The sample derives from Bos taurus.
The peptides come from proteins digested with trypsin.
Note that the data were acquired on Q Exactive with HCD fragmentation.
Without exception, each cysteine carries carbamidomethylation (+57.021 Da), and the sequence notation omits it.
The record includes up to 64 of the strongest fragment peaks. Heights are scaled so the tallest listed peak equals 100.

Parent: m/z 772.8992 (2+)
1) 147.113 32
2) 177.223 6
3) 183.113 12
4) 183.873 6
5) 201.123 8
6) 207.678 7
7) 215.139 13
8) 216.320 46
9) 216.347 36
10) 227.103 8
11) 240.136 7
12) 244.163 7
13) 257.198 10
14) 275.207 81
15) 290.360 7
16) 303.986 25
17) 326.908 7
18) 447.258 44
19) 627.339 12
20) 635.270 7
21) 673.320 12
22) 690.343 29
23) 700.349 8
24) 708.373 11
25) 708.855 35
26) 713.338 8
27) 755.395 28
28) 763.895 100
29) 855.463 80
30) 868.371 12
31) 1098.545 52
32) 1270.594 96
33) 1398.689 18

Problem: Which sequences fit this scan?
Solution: EIIRDLDQDGDKK [0.99]

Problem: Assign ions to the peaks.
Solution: 147.11 is y1; 275.21 is y2; 447.26 is y4; 690.34 is y6; 708.37 is y12++; 627.34 is b5; 855.46 is b7; 1098.55 is b9; 1270.59 is b11; 1398.69 is b12; 257.20 is y2-H2O; 673.32 is y6-NH3; 215.14 is a2; 763.90 is p-H2O++

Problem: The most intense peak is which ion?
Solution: m/z: 763.895 | Ion: p-H2O++ | Description: the whole peptide after loss of water